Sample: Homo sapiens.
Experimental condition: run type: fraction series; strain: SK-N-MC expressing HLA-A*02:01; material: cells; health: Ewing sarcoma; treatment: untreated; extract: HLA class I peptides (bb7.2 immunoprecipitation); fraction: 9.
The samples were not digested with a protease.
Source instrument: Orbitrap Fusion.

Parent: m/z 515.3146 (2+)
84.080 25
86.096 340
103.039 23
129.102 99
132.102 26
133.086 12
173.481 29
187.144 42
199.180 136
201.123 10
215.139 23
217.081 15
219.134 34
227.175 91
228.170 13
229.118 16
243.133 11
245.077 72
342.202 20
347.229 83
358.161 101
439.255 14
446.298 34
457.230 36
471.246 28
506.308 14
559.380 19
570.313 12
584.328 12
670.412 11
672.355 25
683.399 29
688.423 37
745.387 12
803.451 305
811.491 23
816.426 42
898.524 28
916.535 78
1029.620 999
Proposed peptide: ILDELVKSL
Confidence: 99%
Mods: none
Formula: C47H84N10O15
Mass error: +2.8 ppm
Explained intensity: 90%
Cleavages seen: 8 of 8
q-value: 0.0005
From protein: E3 ubiquitin-protein ligase RAD18 (RAD18, Q9NS91)
Location: 77-85
Species: Homo sapiens
Order not fixed by the main ion series: none
Ion assignments:
  1029.620 parent
  86.096 immonium L/I
  803.451 y7
  199.180 a2
  358.161 int. LDE
  227.175 b2
  347.229 y3
  916.535 y8
  245.077 int. DE
  688.423 y6
  457.230 int. DELV
  446.298 y4
  219.134 y2
  683.399 b6
  471.246 b4
  898.524 b8
  132.102 y1
  84.080 immonium K-NH3
  215.139 y4-NH3 2+
  811.491 b7
  342.202 b3
  559.380 y5
  229.118 int. LD
  217.081 int. DE-CO
  506.308 parent-H2O 2+
  228.170 int. VK
  584.328 b5
  670.412 y6-H2O
  243.133 int. EL
  201.123 y2-H2O